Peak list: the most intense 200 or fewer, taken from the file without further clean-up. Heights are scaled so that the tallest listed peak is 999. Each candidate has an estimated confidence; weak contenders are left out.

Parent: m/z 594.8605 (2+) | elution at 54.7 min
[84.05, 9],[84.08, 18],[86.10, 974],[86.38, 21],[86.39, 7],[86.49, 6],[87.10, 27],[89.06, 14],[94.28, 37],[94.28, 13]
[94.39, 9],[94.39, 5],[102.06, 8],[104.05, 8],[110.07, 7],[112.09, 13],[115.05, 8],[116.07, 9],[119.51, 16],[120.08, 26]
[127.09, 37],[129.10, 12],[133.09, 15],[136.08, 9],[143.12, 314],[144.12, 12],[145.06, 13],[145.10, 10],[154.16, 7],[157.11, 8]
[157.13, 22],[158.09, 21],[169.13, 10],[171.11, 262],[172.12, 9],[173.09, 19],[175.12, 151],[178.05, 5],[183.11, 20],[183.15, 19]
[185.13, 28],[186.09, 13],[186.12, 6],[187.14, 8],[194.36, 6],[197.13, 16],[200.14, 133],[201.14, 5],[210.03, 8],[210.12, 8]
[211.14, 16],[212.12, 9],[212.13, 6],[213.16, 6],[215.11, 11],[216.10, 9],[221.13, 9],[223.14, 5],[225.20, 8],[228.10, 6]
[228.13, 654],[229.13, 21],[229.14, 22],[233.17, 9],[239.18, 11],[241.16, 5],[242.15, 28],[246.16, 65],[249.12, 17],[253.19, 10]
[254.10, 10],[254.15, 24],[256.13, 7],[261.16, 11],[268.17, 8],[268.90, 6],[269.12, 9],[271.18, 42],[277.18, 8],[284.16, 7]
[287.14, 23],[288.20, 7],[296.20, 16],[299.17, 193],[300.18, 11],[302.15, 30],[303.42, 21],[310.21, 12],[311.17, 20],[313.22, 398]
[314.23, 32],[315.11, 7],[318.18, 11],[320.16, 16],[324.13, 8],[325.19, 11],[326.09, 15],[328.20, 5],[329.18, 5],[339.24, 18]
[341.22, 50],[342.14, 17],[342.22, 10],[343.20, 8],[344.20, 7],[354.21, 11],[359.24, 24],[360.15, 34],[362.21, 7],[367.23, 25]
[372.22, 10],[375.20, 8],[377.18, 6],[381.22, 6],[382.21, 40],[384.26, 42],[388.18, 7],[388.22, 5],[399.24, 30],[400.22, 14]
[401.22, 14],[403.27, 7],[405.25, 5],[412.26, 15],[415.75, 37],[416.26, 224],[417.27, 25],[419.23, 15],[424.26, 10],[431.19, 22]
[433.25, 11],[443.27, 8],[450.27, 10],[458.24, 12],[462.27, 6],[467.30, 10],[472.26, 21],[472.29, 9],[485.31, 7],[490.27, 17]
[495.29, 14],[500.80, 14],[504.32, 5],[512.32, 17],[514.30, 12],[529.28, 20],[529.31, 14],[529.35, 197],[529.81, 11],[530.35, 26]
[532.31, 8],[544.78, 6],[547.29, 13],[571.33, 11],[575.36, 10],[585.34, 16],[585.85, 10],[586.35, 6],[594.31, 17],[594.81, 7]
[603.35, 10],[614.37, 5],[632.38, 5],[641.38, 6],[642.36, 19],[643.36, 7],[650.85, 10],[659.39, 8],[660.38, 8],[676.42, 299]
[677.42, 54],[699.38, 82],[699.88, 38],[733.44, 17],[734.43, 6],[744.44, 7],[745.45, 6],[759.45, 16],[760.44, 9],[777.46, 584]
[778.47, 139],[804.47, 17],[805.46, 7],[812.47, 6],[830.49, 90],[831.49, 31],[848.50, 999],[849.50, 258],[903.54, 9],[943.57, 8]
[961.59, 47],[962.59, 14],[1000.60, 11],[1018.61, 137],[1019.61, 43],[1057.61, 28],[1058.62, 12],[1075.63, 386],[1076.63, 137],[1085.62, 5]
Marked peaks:
175.12	y1
246.16	y2
359.24	y3
416.26	y4
529.35	y5
676.42	y6
777.46	y7
848.50	y8
961.59	y9
1018.61	y10
1075.63	y11
171.11	b2
228.13	b3
341.22	b4
412.26	b5
660.38	b7
157.11	y1-18
158.09	y1-17
229.13	y2-17
342.22	y3-17
399.24	y4-17
512.32	y5-17
659.39	y6-17
759.45	y7-18
760.44	y7-17
415.75	y8-18^2
472.29	y9-18^2
1000.60	y10-18
500.80	y10-18^2
1057.61	y11-18
529.31	y11-18^2
210.12	b3-18
495.29	b6-18
642.36	b7-18
812.47	b9-18
143.12	a2
200.14	a3
313.22	a4
384.26	a5
632.38	a7
585.85	precursor-18^2
115.05	internal GG
145.10	internal AT-28
157.13	internal IA-28
173.09	internal AT
185.13	internal IA
221.13	internal TF-28
233.17	internal FL-28
242.15	internal GIA
249.12	internal TF
261.16	internal FL
299.17	internal GGIA
302.15	internal ATF-18
318.18	internal FLG
320.16	internal ATF
343.20	internal GIAT
344.20	internal TFL-18
362.21	internal TFL
419.23	internal TFLG
433.25	internal IATF
86.10	imm(L/I)
112.09	imm(R-17)
120.08	imm(F)
144.12	a2 isotope
172.12	b2 isotope
201.14	a3 isotope
229.14	b3 isotope
300.18	internal GGIA isotope
314.23	a4 isotope
417.27	y4 isotope
529.81	y11-18^2 isotope
530.35	y5 isotope
643.36	b7-18 isotope
677.42	y6 isotope
778.47	y7 isotope
849.50	y8 isotope
962.59	y9 isotope
1019.61	y10 isotope
1058.62	y11-18 isotope
1076.63	y11 isotope
Candidates, best first:
- IGGIATFLGIAR	very high, 99%
PTMs: none; Matched intensity: 82%; Backbone bonds with an ion: 11 of 11; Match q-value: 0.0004; From protein: Molybdopterin synthase catalytic subunit (NITINOP_2823, A0A0S4KTK2); Organism: Candidatus Nitrospira; Observed mass: 1187.706 Da; Residues whose order the peaks leave open: none

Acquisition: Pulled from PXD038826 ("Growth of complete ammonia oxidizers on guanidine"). Species: Candidatus Nitrospira inopinata. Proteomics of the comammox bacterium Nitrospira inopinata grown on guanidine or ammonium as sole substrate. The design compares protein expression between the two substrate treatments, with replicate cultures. The proteins had been digested by trypsin. Tandem mass spectra were obtained on Q Exactive HF by means of HCD fragmentation.